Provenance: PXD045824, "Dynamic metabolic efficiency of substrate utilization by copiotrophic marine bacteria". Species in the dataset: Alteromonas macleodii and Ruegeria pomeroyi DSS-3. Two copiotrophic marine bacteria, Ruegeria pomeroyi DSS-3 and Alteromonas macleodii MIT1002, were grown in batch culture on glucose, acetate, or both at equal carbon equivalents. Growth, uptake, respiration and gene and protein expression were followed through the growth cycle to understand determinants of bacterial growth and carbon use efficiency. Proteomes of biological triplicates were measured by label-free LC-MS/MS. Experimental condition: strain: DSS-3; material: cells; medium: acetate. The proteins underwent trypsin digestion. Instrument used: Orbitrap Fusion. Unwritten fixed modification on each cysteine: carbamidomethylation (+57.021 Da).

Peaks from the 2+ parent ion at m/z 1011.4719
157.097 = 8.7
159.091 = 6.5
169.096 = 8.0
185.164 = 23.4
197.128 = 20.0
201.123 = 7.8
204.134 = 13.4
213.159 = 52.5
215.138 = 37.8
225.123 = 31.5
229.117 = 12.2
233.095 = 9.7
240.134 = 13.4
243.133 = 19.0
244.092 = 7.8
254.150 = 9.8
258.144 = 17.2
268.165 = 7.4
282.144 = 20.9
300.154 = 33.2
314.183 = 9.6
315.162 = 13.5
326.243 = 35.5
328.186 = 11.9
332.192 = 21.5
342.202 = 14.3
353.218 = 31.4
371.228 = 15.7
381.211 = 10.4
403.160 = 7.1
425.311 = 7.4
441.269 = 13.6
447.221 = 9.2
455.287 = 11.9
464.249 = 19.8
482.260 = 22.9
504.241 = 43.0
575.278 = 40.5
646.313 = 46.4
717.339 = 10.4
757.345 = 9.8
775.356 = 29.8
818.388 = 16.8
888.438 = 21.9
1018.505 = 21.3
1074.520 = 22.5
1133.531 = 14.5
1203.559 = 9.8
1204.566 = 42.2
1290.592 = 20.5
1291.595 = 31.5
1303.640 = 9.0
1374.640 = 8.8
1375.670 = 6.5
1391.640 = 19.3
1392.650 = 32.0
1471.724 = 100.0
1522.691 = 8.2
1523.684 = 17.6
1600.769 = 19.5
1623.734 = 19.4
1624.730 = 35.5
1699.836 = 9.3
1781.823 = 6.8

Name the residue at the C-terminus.
K (lysine).

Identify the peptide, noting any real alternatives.
EIGVTMTSEWLEAAGDQGK
Estimated probability: 90%

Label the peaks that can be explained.
646.313 → y7
504.241 → y5
575.278 → y6
215.138 → a2
1624.730 → y15+i
300.154 → b3
1392.650 → y13+i
225.123 → b2-H2O
1291.595 → y12+i
775.356 → y8
482.260 → b5-H2O
1074.520 → y10
888.438 → y9
332.192 → y3
282.144 → b3-H2O
1290.592 → y12
1623.734 → y15
1391.640 → y13
243.133 → b2
258.144 → internal GVT
371.228 → internal IGVT
315.162 → y3-NH3
204.134 → y2
240.134 → internal GVT-H2O
381.211 → b4-H2O
757.345 → y8-H2O
1203.559 → y11
233.095 → internal TM
314.183 → y3-H2O
447.221 → y4
157.097 → internal GV
1522.691 → y14
201.123 → internal VT
244.092 → internal DQ
403.160 → internal SEW
159.091 → Imm-W